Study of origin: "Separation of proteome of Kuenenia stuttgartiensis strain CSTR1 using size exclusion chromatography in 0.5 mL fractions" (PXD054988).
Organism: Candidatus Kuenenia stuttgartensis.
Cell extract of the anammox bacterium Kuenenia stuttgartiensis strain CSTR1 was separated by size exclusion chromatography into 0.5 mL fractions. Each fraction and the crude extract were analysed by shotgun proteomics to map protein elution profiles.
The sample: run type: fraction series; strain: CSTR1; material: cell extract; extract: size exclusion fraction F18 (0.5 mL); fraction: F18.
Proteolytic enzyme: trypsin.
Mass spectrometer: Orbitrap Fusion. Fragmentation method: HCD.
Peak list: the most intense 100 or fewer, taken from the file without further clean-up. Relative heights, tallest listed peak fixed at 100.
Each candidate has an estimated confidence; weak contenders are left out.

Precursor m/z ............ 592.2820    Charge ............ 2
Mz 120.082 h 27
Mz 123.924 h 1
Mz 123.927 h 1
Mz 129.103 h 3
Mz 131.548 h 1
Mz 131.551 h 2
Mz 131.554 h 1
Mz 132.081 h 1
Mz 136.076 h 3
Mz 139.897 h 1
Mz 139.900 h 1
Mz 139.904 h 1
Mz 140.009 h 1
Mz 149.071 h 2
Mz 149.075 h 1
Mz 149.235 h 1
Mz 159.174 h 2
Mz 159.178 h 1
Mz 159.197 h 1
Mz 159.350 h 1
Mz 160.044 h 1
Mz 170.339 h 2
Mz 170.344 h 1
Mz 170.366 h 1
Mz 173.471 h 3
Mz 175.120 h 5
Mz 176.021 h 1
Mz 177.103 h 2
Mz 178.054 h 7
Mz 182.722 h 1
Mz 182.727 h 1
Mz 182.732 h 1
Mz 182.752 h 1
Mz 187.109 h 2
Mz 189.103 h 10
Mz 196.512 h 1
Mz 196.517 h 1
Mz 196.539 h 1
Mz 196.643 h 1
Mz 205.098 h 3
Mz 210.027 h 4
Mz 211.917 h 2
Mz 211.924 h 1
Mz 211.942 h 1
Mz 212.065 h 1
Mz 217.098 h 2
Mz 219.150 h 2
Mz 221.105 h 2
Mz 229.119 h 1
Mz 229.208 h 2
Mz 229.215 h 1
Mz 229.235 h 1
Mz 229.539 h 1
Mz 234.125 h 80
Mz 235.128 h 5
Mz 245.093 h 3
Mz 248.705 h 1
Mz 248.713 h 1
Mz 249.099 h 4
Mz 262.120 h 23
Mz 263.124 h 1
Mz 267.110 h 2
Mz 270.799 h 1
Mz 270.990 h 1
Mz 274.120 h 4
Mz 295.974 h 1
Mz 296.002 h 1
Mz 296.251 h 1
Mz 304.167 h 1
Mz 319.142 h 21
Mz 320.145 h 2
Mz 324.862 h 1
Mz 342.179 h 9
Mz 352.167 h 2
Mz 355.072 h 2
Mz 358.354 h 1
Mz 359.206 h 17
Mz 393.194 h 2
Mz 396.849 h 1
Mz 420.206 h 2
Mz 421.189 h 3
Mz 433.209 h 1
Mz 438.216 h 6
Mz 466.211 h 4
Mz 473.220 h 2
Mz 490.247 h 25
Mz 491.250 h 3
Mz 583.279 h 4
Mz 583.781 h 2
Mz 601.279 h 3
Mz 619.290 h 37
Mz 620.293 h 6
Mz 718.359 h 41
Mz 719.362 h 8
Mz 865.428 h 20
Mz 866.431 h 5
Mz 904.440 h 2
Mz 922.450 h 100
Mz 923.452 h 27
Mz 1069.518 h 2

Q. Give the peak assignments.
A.
m/z 175.120: y1
m/z 359.206: y3
m/z 490.247: y4
m/z 619.290: y5
m/z 718.359: y6
m/z 865.428: y7
m/z 922.450: y8
m/z 1069.518: y9
m/z 262.120: b2
m/z 319.142: b3
m/z 466.211: b4
m/z 342.179: y3-17
m/z 473.220: y4-17
m/z 601.279: y5-18
m/z 904.440: y8-18
m/z 234.125: a2
m/z 438.216: a4
m/z 583.279: parent-18^2
m/z 177.103: int(FG-28)
m/z 205.098: int(FG)
m/z 229.119: int(VE)
m/z 304.167: int(GFV)
m/z 352.167: int(FGF)
m/z 433.209: int(GFVE)
m/z 120.082: imm(F)
m/z 235.128: a2+i
m/z 263.124: b2+i
m/z 320.145: b3+i
m/z 491.250: y4+i
m/z 583.781: parent-18^2+i
m/z 620.293: y5+i
m/z 719.362: y6+i
m/z 866.431: y7+i
m/z 923.452: y8+i

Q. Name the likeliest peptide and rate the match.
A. (+57.02)-GFGFVEMPSR (0.85)

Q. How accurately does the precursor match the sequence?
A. Calc. m/z 592.2819, error +0.2 ppm.